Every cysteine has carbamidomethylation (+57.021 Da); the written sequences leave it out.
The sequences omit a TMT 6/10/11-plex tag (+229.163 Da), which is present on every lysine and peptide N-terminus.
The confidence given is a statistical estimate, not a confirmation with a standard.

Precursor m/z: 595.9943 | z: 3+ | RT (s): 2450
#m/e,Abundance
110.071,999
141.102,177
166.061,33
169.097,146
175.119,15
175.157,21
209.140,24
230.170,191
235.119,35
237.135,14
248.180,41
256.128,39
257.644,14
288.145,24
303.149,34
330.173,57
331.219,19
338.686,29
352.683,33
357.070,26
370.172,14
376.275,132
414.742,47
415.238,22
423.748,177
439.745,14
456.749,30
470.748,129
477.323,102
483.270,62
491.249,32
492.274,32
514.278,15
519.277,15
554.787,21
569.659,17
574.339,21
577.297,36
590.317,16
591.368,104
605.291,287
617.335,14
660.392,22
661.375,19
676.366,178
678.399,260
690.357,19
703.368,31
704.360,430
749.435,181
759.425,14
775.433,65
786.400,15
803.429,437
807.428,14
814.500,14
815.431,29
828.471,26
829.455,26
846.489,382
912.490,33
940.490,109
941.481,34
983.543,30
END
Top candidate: TCNVVHPASNTK
Chance of being right: 99%
Modifications: only the fixed ones; Chemical formula: C70[13C]8H130N20[15N]2O23S; Precursor mass error: +0.1 ppm; Matched intensity: 90%; Bond coverage: 11 of 11; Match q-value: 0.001; Neutral mass: 1784.961 Da; Peptide ends: one end was not made by the enzyme; Order not fixed by the main ion series: none
Peak identities: imm. H (110.07) | int(PA-CO) (141.10) | int(PA) (169.10) | int(VH-CO) (209.14) | whole tag (230.17) | int(HP) (235.12) | int(VH) (237.14) | int(PAS) (256.13) | b1 (331.22) | int(PASN) (370.17) | y1 (376.28) | y6-H2O^2+ (414.74) | y6-NH3^2+ (415.24) | y6^2+ (423.75) | b6^2+ (470.75) | y2 (477.32) | y7-H2O^2+ (483.27) | b2 (491.25) | y7^2+ (492.27) | b7^2+ (519.28) | b8^2+ (554.79) | y3-NH3 (574.34) | a3 (577.30) | precursor-NH3^3+ (590.32) | y3 (591.37) | b3 (605.29) | y4-H2O (660.39) | y4-NH3 (661.38) | a4 (676.37) | y4 (678.40) | b4 (704.36) | y5 (749.44) | a5 (775.43) | b5-NH3 (786.40) | b5 (803.43) | y6-H2O (828.47) | y6-NH3 (829.46) | y6 (846.49) | a6 (912.49) | b6 (940.49) | y7 (983.54)

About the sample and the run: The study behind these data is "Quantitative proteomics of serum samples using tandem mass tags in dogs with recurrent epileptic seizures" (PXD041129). This one is from Canis lupus. Sample conditions: material: serum. Proteins were subjected to digestion with trypsin. Source instrument: Q Exactive.